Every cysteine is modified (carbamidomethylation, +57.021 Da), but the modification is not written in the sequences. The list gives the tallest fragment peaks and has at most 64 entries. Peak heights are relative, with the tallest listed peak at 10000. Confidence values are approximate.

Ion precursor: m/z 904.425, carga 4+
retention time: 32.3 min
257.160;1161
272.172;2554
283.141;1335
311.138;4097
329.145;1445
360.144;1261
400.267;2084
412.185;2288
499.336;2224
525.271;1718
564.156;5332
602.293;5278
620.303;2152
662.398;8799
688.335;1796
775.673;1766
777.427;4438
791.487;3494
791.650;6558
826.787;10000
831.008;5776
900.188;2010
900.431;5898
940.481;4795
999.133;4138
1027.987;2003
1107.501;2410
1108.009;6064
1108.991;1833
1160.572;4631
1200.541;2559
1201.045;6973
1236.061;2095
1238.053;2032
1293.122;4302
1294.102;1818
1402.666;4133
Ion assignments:
272.172,y2 +PR
400.267,y3 +K
499.336,y4 +V
662.398,y5 +Y
777.427,y6 +D
940.481,y7 +Y
1160.572,y9 +GY
1402.666,y11 +NQ
1107.501,y17++
1200.541,y18++ +W
1236.061,y19++ +A
999.133,y24+++
329.145,b3 +EAQ
620.303,b5 +KY
311.138,b3-H2O
602.293,b5-H2O
257.160,internal-QK
283.141,internal-PNA
412.185,internal-PNAE
1108.009,y17++ 13C
1201.045,y18++ 13C
Plausible peptides:
  EAQKYPNAELAWCQEEHKNQGYYDYVKPR - very likely, 90%
Elemental formula: C161H232N44O50S
Monoisotopic mass: 3613.6685 Da
Taxon: Mus musculus
Order not fixed by the main ion series: E1-Q3, K4-Y5, P6-L10, C13-K18, N19-Q20, G21-Y22, P28-R29

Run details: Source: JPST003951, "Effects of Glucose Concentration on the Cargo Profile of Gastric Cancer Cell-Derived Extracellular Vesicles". This sample is of Mus musculus origin. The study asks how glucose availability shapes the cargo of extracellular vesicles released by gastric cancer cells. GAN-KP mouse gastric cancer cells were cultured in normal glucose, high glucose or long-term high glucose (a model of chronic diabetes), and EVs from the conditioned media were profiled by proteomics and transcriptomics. Sample conditions: strain: GAN-KP gastric cancer cells; material: extracellular vesicles from conditioned medium. The peptides come from proteins digested with trypsin. Measured on Q Exactive.